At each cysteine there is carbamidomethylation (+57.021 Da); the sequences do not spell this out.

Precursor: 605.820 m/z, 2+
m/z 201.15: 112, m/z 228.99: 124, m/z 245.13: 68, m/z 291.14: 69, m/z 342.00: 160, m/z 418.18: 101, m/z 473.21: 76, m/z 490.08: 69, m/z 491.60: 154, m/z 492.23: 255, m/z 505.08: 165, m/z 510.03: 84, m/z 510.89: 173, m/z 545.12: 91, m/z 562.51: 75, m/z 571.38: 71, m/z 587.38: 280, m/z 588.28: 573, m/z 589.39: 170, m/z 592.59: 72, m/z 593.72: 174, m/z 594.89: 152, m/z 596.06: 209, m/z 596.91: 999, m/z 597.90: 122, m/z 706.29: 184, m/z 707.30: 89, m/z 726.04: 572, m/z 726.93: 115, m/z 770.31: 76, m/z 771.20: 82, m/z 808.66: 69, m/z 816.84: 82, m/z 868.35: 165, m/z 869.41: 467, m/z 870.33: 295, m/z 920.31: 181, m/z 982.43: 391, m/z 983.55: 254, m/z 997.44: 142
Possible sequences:
  DIIYTQSVGSK (0.90)
Molecular formula: C53H87N13O19; Matched intensity: 54%; Bonds covered: 4 of 10; Protein match: Probable glutamyl endopeptidase, chloroplastic (KP509_01G107700, A0A8T2VP26); Location: 447-457; Taxon: Ceratopteris richardii; Measured neutral mass: 1209.625 Da
Assignments: 596.91 = precursor-H2O++, 588.28 = b5-H2O or y6-NH3, 869.41 = y8, 982.43 = y9, 870.33 = y8 isotope, 983.55 = y9 isotope, 706.29 = y7, 920.31 = b8, 505.08 = b4, 342.00 = b3, 491.60 = y9++, 228.99 = b2, 201.15 = a2, 707.30 = y7 isotope, 291.14 = y3

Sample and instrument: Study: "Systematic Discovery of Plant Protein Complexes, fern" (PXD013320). Species sampled: Ceratopteris richardii. Recorded for this sample: run type: fraction series; material: frond extract; extract: native extract, size exclusion chromatography. The protease used was trypsin. Acquisition instrument: Orbitrap Fusion. Fragments were measured at unit resolution, so match them within 0.5 m/z.